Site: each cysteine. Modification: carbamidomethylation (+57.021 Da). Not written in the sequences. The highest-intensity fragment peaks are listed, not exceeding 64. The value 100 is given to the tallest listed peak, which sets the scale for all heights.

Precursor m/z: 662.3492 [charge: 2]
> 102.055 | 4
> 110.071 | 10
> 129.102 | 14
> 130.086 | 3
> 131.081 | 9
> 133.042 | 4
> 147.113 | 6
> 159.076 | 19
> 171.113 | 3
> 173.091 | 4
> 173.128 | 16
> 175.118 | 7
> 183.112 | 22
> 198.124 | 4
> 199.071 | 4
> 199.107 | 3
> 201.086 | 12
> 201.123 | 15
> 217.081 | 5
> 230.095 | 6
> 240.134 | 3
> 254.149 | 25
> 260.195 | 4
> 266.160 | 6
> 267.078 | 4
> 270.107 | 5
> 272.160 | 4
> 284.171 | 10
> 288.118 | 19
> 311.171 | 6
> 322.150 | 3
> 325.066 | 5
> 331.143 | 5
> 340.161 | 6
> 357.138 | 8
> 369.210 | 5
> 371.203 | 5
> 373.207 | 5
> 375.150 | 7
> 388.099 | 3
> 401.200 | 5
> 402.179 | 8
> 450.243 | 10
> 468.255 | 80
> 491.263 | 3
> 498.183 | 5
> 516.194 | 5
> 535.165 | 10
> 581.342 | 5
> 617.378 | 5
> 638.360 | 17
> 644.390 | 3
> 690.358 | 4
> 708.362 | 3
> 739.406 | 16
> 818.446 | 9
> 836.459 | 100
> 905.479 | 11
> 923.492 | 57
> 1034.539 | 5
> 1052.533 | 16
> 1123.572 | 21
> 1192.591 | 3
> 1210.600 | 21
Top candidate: ISAESPTGLPSHK
ID confidence: 0.99
Other possibilities: none
Modifications: none
Formula: C57H94N16O20
Precursor error: +0.6 ppm
Intensity explained: 85%
Backbone bonds with an ion: 12 of 12
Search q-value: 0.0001
Protein match: Synaptotagmin-like protein 4 (SYTL4, Q96C24)
Observed mass: 1322.684 Da
Stretches of unproven order: none
Ion assignments:
> 102.055 | 4 "Imm-E"
> 110.071 | 10 "Imm-H"
> 129.102 | 14 "y1-H2O"
> 130.086 | 3 "y1-NH3"
> 131.081 | 9 "int SA-CO"
> 133.042 | 4 "?"
> 147.113 | 6 "y1"
> 159.076 | 19 "int SA"
> 171.113 | 3 "int GL"
> 173.091 | 4 "int AE-CO"
> 173.128 | 16 "a2"
> 175.118 | 7 "?"
> 183.112 | 22 "b2-H2O"
> 198.124 | 4 "?"
> 199.071 | 4 "int ES-H2O"
> 199.107 | 3 "int PT"
> 201.086 | 12 "int AE"
> 201.123 | 15 "b2"
> 217.081 | 5 "int ES"
> 230.095 | 6 "?"
> 240.134 | 3 "?"
> 254.149 | 25 "b3-H2O"
> 260.195 | 4 "?"
> 266.160 | 6 "y2-H2O"
> 267.078 | 4 "?"
> 270.107 | 5 "int SAE-H2O"
> 272.160 | 4 "b3"
> 284.171 | 10 "y2"
> 288.118 | 19 "int SAE"
> 311.171 | 6 "y6-NH3^2"
> 322.150 | 3 "int PSH"
> 325.066 | 5 "?"
> 331.143 | 5 "?"
> 340.161 | 6 "?"
> 357.138 | 8 "?"
> 369.210 | 5 "int PTGL"
> 371.203 | 5 "y3"
> 373.207 | 5 "a4"
> 375.150 | 7 "int SAES"
> 388.099 | 3 "?"
> 401.200 | 5 "b4"
> 402.179 | 8 "?"
> 450.243 | 10 "y4-H2O"
> 468.255 | 80 "y4"
> 491.263 | 3 "?"
> 498.183 | 5 "?"
> 516.194 | 5 "?"
> 535.165 | 10 "?"
> 581.342 | 5 "y5"
> 617.378 | 5 "?"
> 638.360 | 17 "y6"
> 644.390 | 3 "?"
> 690.358 | 4 "?"
> 708.362 | 3 "?"
> 739.406 | 16 "y7"
> 818.446 | 9 "y8-H2O"
> 836.459 | 100 "y8"
> 905.479 | 11 "y9-H2O"
> 923.492 | 57 "y9"
> 1034.539 | 5 "?"
> 1052.533 | 16 "y10"
> 1123.572 | 21 "y11"
> 1192.591 | 3 "y12-H2O"
> 1210.600 | 21 "y12"

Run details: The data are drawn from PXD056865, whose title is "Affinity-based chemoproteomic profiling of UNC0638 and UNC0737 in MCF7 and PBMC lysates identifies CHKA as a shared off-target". Material from Homo sapiens was analysed. Recorded for this sample: strain: peripheral blood mononuclear cells; material: whole cell lysate; extract: affinity pull-down on immobilised UNC0965 (biotinylated UNC0638). Protein cleavage by trypsin. What were the spectra measured on? Q Exactive. Fragment m/z values are singly charged equivalents where a charge could be assigned, and as recorded otherwise.